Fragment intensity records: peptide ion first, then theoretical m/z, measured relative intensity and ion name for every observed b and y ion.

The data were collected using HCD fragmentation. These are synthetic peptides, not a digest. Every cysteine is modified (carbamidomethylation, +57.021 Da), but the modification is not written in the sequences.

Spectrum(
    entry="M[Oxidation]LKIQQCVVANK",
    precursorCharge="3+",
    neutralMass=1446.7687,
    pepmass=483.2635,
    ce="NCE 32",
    mz=[147.113,195.114,216.134,261.127,261.156,265.668,315.686,332.193,345.684,379.715,389.222,409.713,431.261,459.730,473.742,502.306,530.330,594.332,630.364,650.874,690.360,758.423,818.419,918.454,946.477,1059.562],
    intensity=[34,3,4,13,55,2,6,66,4,13,5,2,100,9,2,9,52,12,21,4,38,13,10,4,4,3],
    ann=["y1","b3(2+)","y4(2+)","b2","y2","y5(2+)","b5(2+)","y3","y6(2+)","b6(2+)","b3","y7(2+)","y4","b7(2+)","y8(2+)","b4","y5","y10(2+)","b5","y11(2+)","y6","b6","y7","b7","y8","y9"]
)

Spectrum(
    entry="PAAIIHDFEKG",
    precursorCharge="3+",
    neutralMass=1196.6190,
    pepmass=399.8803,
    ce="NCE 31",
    mz=[169.097,204.134,240.134,302.184,333.177,353.218,359.698,366.669,423.211,433.232,466.302,479.753,480.245,497.753,515.272,550.790,595.272,718.388,732.331,845.415,865.457,958.499],
    intensity=[42,63,100,16,11,75,67,46,27,10,18,13,27,9,15,23,44,4,58,30,3,8],
    ann=["b2","y2","b3","b6(2+)","y3","b4","b7(2+)","y6(2+)","y7(2+)","b8(2+)","b5","y8(2+)","y4","b9(2+)","y9(2+)","y10(2+)","y5","b7","y6","y7","b8","y8"]
)

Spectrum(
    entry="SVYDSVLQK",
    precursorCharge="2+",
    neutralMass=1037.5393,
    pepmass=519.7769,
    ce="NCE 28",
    mz=[147.113,187.108,275.171,350.171,388.255,426.727,465.198,487.324,574.356,689.383,852.446],
    intensity=[4,40,8,1,12,12,3,3,22,28,100],
    ann=["y1","b2","y2","b3","y3","y7(2+)","b4","y4","y5","y6","y7"]
)

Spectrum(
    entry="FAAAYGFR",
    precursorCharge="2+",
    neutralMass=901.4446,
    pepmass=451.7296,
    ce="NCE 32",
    mz=[175.119,219.113,271.640,290.150,322.187,361.187,379.209,542.272,613.309,684.346,755.383],
    intensity=[11,51,2,16,2,2,16,33,35,100,36],
    ann=["y1","b2","y4(2+)","b3","y2","b4","y3","y4","y5","y6","y7"]
)

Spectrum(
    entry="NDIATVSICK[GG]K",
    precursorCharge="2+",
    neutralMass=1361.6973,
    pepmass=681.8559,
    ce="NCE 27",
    mz=[147.113,230.077,343.161,389.251,414.198,515.246,549.281,567.321,614.314,624.834,662.365,749.397,848.466,949.514,1020.551,1133.635],
    intensity=[10,47,58,8,17,10,24,7,4,12,13,77,36,66,100,12],
    ann=["y1","b2","b3","y2","b4","b5","y3","y9(2+)","b6","y10(2+)","y4","y5","y6","y7","y8","y9"]
)

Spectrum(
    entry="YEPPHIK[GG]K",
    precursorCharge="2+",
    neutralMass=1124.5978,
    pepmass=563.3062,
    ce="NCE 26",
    mz=[293.113,320.200,368.727,389.251,417.253,639.394,736.446,833.499],
    intensity=[13,4,3,1,100,3,6,27],
    ann=["b2","y4(2+)","y5(2+)","y2","y6(2+)","y4","y5","y6"]
)

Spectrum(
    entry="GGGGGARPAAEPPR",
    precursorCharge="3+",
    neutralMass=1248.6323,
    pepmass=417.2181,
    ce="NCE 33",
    mz=[115.050,172.072,175.119,185.116,229.093,272.172,286.115,341.175,369.224,447.251,482.770,498.267,511.281,513.253,539.791,568.302,569.304,596.813,640.341,737.394,752.380],
    intensity=[47,16,29,14,3,14,1,1,100,23,16,9,68,2,89,87,22,4,6,29,2],
    ann=["b2","b3","y1","y3(2+)","b4","y2","b5","b9(2+)","y3","y8(2+)","y9(2+)","y4","y10(2+)","b7","y11(2+)","y12(2+)","y5","y13(2+)","y6","y7","b10"]
)

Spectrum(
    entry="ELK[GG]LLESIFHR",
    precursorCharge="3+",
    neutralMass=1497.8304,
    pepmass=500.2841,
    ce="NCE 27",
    mz=[156.593,175.119,230.127,243.134,286.669,312.178,330.185,356.224,394.706,451.248,459.246,485.272,507.790,572.330,598.356,628.859,659.362,685.401,711.440,788.405,840.483,901.489,927.515,1014.573],
    intensity=[1,10,13,8,11,20,30,7,14,14,100,9,18,26,9,33,67,7,4,41,4,9,6,3],
    ann=["y2(2+)","y1","y3(2+)","b2","y4(2+)","y2","y5(2+)","b5(2+)","y6(2+)","y7(2+)","y3","b3","y8(2+)","y4","b4","y9(2+)","y5","y10(2+)","b5","y6","b6","y7","b7","y8"]
)

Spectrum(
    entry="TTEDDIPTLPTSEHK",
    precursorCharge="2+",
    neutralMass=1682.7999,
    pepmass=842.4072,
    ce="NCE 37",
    mz=[147.113,203.103,284.172,332.145,413.214,447.172,500.246,505.269,562.199,601.294,675.283,698.347,811.431,912.479,1009.531,1122.615,1237.642,1352.669,1481.712],
    intensity=[5,30,30,5,8,11,13,1,30,6,3,100,18,9,99,6,2,2,1],
    ann=["y1","b2","y2","b3","y3","b4","y4","y9(2+)","b5","y5","b6","y6","y7","y8","y9","y10","y11","y12","y13"]
)

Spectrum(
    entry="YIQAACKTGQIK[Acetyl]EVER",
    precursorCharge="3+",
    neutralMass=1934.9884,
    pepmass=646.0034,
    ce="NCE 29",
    mz=[175.119,277.155,304.162,351.693,403.230,405.213,408.235,476.250,532.273,547.287,561.274,615.346,695.361,702.378,730.880,766.398,767.390,815.462,830.428,886.970,943.521,993.482,1000.542,1101.590,1229.685,1389.715],
    intensity=[14,37,9,7,18,22,8,7,34,2,4,18,37,44,58,100,29,22,99,10,5,2,34,44,11,2],
    ann=["y1","b2","y2","y5(2+)","y3","b3","y6(2+)","b4","y4","b5","b10(2+)","y10(2+)","y11(2+)","y5","y12(2+)","y13(2+)","b13(2+)","y6","y14(2+)","y15(2+)","y7","b9","y8","y9","y10","y11"]
)

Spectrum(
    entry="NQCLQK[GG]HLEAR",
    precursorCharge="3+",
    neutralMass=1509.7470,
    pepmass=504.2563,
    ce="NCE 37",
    mz=[175.119,243.109,246.156,313.174,375.199,403.139,434.243,488.283,498.273,516.224,554.815,625.342,634.830,644.282,867.480,995.538,1023.479,1108.622],
    intensity=[24,18,78,22,53,6,15,83,16,1,22,100,27,2,31,19,1,3],
    ann=["y1","b2","y2","y5(2+)","y3","b3","y6(2+)","y4","y7(2+)","b4","y8(2+)","y5","y9(2+)","b5","y6","y7","b7","y8"]
)

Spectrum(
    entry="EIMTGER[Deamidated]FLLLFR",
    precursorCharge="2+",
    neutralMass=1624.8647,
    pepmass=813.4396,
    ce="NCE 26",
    mz=[175.119,243.134,322.187,435.271,548.355,661.440,692.376,808.508,965.593,1151.657,1252.705,1383.745],
    intensity=[58,74,73,86,73,19,23,87,21,100,91,20],
    ann=["y1","b2","y2","y3","y4","y5","y11(2+)","y6","y7","y9","y10","y11"]
)